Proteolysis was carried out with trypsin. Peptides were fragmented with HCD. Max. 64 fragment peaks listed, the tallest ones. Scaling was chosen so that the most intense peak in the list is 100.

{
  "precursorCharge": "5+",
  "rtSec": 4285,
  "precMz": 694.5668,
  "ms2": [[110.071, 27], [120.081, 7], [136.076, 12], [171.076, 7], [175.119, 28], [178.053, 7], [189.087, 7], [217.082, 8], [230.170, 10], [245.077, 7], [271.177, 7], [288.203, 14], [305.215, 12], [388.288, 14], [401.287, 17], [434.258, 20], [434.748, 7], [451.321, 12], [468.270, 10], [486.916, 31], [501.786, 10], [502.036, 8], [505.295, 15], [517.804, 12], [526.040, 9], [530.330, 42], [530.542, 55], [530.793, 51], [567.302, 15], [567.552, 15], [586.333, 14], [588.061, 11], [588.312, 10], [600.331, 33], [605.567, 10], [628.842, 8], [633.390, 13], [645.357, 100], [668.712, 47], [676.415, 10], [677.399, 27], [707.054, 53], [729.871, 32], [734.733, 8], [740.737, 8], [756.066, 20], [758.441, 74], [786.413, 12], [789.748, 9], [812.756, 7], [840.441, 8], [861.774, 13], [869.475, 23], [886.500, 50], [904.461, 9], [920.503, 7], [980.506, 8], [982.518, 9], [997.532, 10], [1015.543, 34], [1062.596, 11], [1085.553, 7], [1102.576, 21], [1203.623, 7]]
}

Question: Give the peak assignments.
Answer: y5 at 645.357; y6 at 758.441; b14^3 at 707.054; y7 at 886.500; b13^3 at 668.712; y4 at 530.330; y8 at 1015.543; b8^2 at 600.331; b11^2 at 729.871; b11^3 at 486.916; y1 at 175.119; immonium H at 110.071; y7-NH3 at 869.475; y9 at 1102.576; b15^3 at 756.066; y3 at 401.287; y2 at 288.203; b18^3 at 861.774; b3 at 633.390; cleaved tag at 305.215; b12^2 at 786.413; b7 at 1062.596; y8-H2O at 997.532; b16^3 at 789.748; b19^3 at 904.461; b9^2 at 628.842; b21^3 at 980.506; int SE at 217.082; int TS-H2O at 171.076; y7-H2O^2 at 434.748; y10 at 1203.623; int DE at 245.077; y2-NH3 at 271.177; int TS at 189.087; y9-NH3 at 1085.553

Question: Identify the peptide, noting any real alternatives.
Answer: EAK(+304.21)AC(+57.02)VVHGSDLK(+304.21)DM(+15.99)TSEQLDEILR
Reliability: very high
Could also be: n/a